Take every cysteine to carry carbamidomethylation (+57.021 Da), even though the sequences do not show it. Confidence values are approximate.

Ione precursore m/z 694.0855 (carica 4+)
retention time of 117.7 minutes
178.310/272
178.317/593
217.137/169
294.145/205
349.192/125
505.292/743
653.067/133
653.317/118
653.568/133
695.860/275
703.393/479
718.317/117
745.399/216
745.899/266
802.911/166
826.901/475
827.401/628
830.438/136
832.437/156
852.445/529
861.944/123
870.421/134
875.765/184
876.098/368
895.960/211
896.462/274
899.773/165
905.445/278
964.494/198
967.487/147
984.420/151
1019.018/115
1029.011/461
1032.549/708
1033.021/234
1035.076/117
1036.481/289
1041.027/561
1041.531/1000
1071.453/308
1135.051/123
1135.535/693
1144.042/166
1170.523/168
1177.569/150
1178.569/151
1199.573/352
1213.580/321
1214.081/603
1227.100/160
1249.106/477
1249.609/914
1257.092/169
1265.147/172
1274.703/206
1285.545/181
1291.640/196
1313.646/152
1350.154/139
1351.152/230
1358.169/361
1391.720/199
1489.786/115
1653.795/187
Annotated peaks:
ion	m/z
y(2)+ +QF	294.145
z(6)+	718.317
z(8)+ +HE	984.420
z(9)+ +S	1071.453
z(10)+ +V	1170.523
z(11)+ +D	1285.545
z(18)++	1036.481
z(20)++ +TP	1135.535
z(21)++ +R	1213.580
z(22)++ +S	1257.092
z(23)++ +I	1313.646
z(23)+++	876.098
b(22)+++	827.401
c(3)+ +MIS	349.192
c(4)+ +R	505.292
c(6)+ +TP	703.393
c(7)+ +E	832.437
c(9)+ +VT	1032.549
c(11)+ +CV	1291.640
c(12)++ +V	695.860
c(13)+ +V	1489.786
c(13)++	745.399
c(14)++ +D	802.911
c(15)++ +V	852.445
c(16)++ +S	895.960
c(17)++ +H	964.494
c(18)++ +E	1029.011
c(20)++ +DP	1135.051
c(21)++ +E	1199.573
c(22)++ +V	1249.106
c(23)+++ +Q	875.765
b(8)-H2O+	896.462
a(2)+	217.137
c(13)++ isotope	745.899
z(21)++ isotope	1214.081
c(22)++ isotope	1249.609
Peptide matches:
1. MISRTPEVTCVVVDVSHEDPEVQF (99%)
Modifications: only the fixed ones
Calculated monoisotopic mass: 2772.3099 Da
Precursor mass error: +1.1 ppm
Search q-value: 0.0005
Residues the ladder does not order: T5-P6, V8-T9, C10-V11, D19-P20

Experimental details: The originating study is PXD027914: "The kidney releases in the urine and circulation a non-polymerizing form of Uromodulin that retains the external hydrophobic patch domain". Derived from Homo sapiens. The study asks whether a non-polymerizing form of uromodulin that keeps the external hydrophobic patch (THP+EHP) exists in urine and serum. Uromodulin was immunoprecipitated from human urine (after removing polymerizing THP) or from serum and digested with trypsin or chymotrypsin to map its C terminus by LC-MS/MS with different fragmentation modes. Experimental condition: method: Orbitrap Fusion Lumos, chymotrypsin digest, EThcD. The digesting enzyme was chymotrypsin. Precursor fragmentation: EThcD.